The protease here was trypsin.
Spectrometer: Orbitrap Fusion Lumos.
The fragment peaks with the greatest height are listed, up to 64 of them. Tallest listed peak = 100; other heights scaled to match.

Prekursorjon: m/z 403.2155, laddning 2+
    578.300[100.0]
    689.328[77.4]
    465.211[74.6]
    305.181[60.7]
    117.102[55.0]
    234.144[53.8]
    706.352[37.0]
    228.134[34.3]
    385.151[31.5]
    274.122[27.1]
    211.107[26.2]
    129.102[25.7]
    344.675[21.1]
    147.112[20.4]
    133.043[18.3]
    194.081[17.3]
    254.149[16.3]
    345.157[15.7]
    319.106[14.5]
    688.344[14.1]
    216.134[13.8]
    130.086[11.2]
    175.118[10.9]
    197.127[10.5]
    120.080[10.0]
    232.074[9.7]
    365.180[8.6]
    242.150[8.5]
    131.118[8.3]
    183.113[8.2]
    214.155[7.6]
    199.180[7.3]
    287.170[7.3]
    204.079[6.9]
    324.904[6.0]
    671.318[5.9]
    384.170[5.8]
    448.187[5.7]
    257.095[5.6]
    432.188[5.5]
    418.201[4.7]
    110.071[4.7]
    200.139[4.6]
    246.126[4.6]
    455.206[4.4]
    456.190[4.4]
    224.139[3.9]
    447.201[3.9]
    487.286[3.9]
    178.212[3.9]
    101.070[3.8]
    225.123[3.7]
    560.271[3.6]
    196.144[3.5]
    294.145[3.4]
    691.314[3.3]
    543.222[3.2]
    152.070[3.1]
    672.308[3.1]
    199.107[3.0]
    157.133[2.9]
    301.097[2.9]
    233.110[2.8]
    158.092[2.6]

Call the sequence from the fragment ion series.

The precursor has m/z 403.2155 and charge 2+, which gives a neutral mass of 804.416 Da.

y series read C-terminus first; origin at water plus a proton (19.018):
y1 147.112: +128.094 = K
y2 234.144: +87.032 = S
y3 305.181: +71.037 = A
y4 465.211: +160.030 = C(+57.02)
y5 578.300: +113.089 = L/I
y6 706.352: +128.052 = Q
Spacing between the final y ion and MH+: 99.07 = V

Record: peptide VQLC(+57.02)ASK, matched; mass 804.416 Da, calculated. The ladders do not distinguish L from I.

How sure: very high, 99%
Peak labels:
m/z 578.300: y(5)+
m/z 689.328: y(6)-NH3+
m/z 465.211: y(4)+
m/z 305.181: y(3)+
m/z 234.144: y(2)+
m/z 706.352: y(6)+
m/z 228.134: b(2)+
m/z 274.122: int LC(+57.02)
m/z 211.107: b(2)-NH3+
m/z 129.102: y(1)-H2O+
m/z 344.675: y(6)-H2O++
m/z 147.112: y(1)+
m/z 133.043: imm C(cam)
m/z 345.157: int LC(+57.02)A
m/z 319.106: int C(+57.02)AS
m/z 688.344: y(6)-H2O+
m/z 216.134: y(2)-H2O+
m/z 130.086: y(1)-NH3+
m/z 232.074: int C(+57.02)A
m/z 242.150: int QL
m/z 214.155: int QL-CO
m/z 287.170: y(3)-H2O+
m/z 204.079: int C(+57.02)A-CO
m/z 448.187: y(4)-NH3+
m/z 432.188: int LC(+57.02)AS
m/z 200.139: a(2)+
m/z 246.126: int LC(+57.02)-CO
m/z 447.201: y(4)-H2O+
m/z 101.070: imm Q
m/z 301.097: int C(+57.02)AS-H2O
m/z 233.110: y(4)++